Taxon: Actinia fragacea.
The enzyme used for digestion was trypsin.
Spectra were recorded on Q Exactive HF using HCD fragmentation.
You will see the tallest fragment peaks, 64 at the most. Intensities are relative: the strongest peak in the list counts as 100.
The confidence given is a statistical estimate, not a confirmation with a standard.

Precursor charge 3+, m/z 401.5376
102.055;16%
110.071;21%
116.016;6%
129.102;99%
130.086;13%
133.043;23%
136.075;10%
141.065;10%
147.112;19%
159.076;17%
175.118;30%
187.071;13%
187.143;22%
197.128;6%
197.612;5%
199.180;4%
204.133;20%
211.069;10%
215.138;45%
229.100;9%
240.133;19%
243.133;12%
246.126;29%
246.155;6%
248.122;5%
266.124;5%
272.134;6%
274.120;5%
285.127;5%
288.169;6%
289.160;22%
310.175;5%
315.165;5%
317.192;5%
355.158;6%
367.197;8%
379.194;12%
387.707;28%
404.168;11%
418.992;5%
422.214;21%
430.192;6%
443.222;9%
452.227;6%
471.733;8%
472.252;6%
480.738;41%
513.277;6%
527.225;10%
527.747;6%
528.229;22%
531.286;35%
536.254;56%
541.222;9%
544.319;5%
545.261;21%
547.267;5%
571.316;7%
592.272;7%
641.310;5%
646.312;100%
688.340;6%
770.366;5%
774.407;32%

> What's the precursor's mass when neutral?
1201.591 Da, from (m/z − 1.00728) × 3.

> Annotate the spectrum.
102.055 (immonium E) | 159.076 (int EG-CO) | 175.118 (y1) | 187.071 (int EG) | 215.138 (a2) | 243.133 (b2) | 272.134 (y2-NH3) | 289.160 (y2) | 315.165 (int GEK) | 379.194 (y6-NH3++) | 387.707 (y6++) | 430.192 (int GEKD) | 443.222 (y7-H2O++) | 452.227 (y7++) | 471.733 (y8-H2O++) | 480.738 (y8++) | 513.277 (y4-H2O) | 531.286 (y4) | 536.254 (y9-H2O++) | 545.261 (y9++) | 646.312 (y5) | 774.407 (y6)

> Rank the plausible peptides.
LEGEKDEINR
P(correct): 99%
Next best: none found

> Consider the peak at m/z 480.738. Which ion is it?
The peak at m/z 480.738 is y8++: the last 8 residues (GEKDEINR), charge 2+.